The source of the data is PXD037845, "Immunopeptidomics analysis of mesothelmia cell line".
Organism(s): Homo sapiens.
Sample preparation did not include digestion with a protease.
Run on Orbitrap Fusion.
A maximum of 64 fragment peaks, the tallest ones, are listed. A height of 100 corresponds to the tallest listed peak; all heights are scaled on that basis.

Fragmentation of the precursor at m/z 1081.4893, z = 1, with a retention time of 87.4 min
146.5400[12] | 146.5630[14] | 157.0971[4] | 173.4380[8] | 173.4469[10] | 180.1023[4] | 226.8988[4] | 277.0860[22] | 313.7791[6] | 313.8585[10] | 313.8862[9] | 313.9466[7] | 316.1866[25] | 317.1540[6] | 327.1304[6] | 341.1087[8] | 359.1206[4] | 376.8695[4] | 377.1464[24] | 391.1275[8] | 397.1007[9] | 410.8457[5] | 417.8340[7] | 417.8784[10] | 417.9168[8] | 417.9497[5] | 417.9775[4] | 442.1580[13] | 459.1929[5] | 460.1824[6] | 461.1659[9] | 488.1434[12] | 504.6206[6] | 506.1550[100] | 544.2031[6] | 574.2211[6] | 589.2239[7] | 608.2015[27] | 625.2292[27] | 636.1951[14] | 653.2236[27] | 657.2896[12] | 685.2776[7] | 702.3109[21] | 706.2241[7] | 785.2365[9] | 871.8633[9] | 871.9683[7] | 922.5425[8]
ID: M[Oxidation]ENDFLPSL
Chance of being right: 99%
PTMs: oxidation on M1 | Elemental formula: C47H72N10O17S | Monoisotopic mass: 1080.4798 Da | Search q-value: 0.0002 | Protein match: Inositol polyphosphate 5-phosphatase OCRL (OCRL, Q01968) | Order not fixed by the main ion series: M1-E2, P7-L9
Fragment assignments:
b2: 277.0860
y3: 316.1866
b3-64: 327.1304
internal-END-18: 341.1087
internal-END: 359.1206
internal-NDF: 377.1464
b3: 391.1275
b4-64: 442.1580
b4-18: 488.1434
b4: 506.1550
b5-64: 589.2239
a5: 625.2292
b5-17: 636.1951
b5: 653.2236
b6-64: 702.3109